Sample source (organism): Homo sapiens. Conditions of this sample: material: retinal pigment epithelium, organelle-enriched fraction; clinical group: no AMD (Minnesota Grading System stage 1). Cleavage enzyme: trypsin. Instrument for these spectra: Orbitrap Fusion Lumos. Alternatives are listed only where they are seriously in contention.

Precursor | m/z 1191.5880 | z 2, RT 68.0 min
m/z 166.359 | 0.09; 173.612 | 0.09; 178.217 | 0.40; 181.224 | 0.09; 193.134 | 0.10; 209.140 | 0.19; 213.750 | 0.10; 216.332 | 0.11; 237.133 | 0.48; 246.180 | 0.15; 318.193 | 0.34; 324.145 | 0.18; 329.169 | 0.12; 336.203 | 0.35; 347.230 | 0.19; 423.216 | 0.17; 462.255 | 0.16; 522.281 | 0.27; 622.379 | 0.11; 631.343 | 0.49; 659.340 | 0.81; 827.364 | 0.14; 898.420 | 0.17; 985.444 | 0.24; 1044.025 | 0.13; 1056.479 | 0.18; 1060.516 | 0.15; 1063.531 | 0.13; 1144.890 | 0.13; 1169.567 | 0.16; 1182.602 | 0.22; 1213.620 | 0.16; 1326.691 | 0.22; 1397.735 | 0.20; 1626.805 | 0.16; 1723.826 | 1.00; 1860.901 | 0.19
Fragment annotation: 246.180 = y2 +VK, 347.230 = y3 +T, 462.255 = y4 +D, 827.364 = y7 +SYD, 898.420 = y8 +A, 985.444 = y9 +S, 1056.479 = y10 +A, 1169.567 = y11 +L, 1626.805 = y15, 1723.826 = y16 +P, 1860.901 = y17 +H, 237.133 = b2 +HV, 336.203 = b3 +V, 522.281 = b4 +W, 659.340 = b5 +H, 1213.620 = b10, 1326.691 = b11 +L, 1397.735 = b12 +A, 318.193 = b3-H2O, 209.140 = a2, 631.343 = a5, 1182.602 = prec-H2O(2+), 324.145 = WH internal, 423.216 = VWH internal
Peptide call: HVVWHPSQELLASASYDDTVK
Conf.: high, 99%
Other contenders: nothing close
Modifications: none
Chemical formula: C107H160N28O34
Precursor error: -1.6 ppm
Bond coverage: 13 of 20
From protein: Probable cytosolic iron-sulfur protein assembly protein CIAO1 (CIAO1, O76071)
Residues: 155-175
Organism: Homo sapiens
Measured neutral mass: 2381.161 Da